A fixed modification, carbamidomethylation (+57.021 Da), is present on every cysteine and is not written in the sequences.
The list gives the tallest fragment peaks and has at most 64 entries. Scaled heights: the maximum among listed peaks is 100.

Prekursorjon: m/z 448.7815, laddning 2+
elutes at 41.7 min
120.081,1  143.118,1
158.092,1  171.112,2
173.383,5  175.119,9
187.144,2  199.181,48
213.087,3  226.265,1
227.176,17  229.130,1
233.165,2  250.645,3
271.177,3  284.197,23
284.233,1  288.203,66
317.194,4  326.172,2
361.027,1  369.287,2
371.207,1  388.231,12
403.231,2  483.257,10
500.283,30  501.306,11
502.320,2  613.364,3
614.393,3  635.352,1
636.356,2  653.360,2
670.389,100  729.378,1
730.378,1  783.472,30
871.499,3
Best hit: ILGLPDLR (99%)
Modified residues: none
Chemical formula: C41H73N11O11
Monoisotopic mass: 895.5491 Da
Error: -0.7 ppm
Explained intensity: 86%
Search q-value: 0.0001
Protein match: Aspartate-semialdehyde dehydrogenase (asd, A0A0D8FTG2)
Identified fragments:
  143.118 internal LG-CO
  158.092 y1-NH3
  171.112 internal LG
  175.119 y1
  199.181 a2
  213.087 internal PD
  227.176 b2
  250.645 y4 2+
  271.177 y2-NH3
  284.197 b3
  288.203 y2
  326.172 internal LPD
  403.231 y3
  483.257 y4-NH3
  500.283 y4
  613.364 y5
  653.360 y6-NH3
  670.389 y6
  783.472 y7

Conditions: Derived from Ferrimicrobium acidiphilum DSM 19497. Enzymatic digestion was performed using trypsin. Setup: Orbitrap Fusion, HCD.